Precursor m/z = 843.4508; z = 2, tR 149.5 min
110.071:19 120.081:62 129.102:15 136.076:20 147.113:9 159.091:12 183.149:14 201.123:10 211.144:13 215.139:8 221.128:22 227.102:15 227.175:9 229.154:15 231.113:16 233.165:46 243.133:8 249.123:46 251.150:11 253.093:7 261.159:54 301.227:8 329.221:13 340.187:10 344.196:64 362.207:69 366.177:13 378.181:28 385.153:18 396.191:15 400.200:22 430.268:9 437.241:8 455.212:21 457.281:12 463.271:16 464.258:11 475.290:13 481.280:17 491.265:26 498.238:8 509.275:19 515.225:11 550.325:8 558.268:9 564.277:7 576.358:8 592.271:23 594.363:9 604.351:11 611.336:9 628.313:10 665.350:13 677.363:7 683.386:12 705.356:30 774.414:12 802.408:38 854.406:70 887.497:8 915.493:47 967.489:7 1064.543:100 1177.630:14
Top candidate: LFTFLPLPEIDHIM [0.99]
Mods: none
Chemical formula: C82H124N16O20S
Monoisotopic mass: 1684.8899 Da
Precursor error: -1.7 ppm
Intensity explained: 72%
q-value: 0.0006
Source protein: Tyrosine--tRNA ligase, mitochondrial (YARS2, Q9Y2Z4)
Precursor neutral mass: 1684.887 Da
Residues whose order the peaks leave open: L1-F2, P8-E9, H12-M14
Assignments: 110.07: Imm-H, 120.08: Imm-F, 183.15: int. LP-CO, 211.14: int. LP, 215.14: int. EI-CO, 221.13: int. FT-CO, 227.10: int. PE, 231.11: int. FT-H2O, 233.17: a2, 243.13: int. EI, 249.12: int. FT, 251.15: int. HI, 253.09: int. DH, 261.16: b2, 340.19: int. LPE, 344.20: b3-H2O, 362.21: b3, 366.18: int. IDH, 378.18: int. FTF-H2O, 396.19: int. FTF, 400.20: y3, 437.24: int. PLPE, 455.21: int. PEID, 481.28: a4, 491.27: b4-H2O, 509.28: b4, 515.23: y4, 550.33: int. PLPEI, 592.27: int. PEIDH, 604.35: b5-H2O, 628.31: y5, 665.35: int. PLPEID, 705.36: int. PEIDHI, 854.41: y7, 967.49: y8, 1064.54: y9, 1177.63: y10

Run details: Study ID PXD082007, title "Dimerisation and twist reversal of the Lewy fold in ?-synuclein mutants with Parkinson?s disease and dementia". Taxon: Homo sapiens. Conditions of this sample: material: brain; extract: sarkosyl-insoluble fraction; method: label-free LC-MS/MS, Q Exactive Plus. Digest: trypsin. Ions fragmented via HCD.